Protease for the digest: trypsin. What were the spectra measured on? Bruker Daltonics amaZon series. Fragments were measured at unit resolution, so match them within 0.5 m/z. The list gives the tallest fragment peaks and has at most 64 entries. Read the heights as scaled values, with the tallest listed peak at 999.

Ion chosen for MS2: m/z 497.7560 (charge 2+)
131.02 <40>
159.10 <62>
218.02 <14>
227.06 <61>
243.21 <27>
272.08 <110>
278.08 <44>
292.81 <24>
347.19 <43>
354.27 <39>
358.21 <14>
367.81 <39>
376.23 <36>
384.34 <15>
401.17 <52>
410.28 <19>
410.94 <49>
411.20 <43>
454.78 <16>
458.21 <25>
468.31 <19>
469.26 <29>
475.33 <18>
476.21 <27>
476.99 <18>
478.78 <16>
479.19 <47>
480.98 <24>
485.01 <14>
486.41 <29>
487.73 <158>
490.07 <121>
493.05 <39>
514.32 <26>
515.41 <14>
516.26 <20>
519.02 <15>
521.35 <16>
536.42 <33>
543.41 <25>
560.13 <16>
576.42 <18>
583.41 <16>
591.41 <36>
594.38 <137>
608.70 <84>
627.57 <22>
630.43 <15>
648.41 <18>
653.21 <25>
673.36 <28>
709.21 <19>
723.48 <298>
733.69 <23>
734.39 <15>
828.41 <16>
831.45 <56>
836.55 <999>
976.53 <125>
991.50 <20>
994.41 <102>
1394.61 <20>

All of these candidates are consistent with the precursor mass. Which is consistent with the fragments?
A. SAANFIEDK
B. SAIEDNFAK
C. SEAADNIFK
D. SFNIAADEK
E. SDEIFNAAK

The answer is B. The b and y ion matches total 3 for A, 10 for B, 2 for C, 0 for D and 1 for E.

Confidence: confident, 99%
Interpreted peaks: 479.19 [y4], 594.38 [y5], 723.48 [y6], 836.55 [y7], 159.10 [b2], 272.08 [b3], 401.17 [b4], 516.26 [b5], 347.19 [y3-H2O], 831.45 [b8-NH3], 131.02 [a2]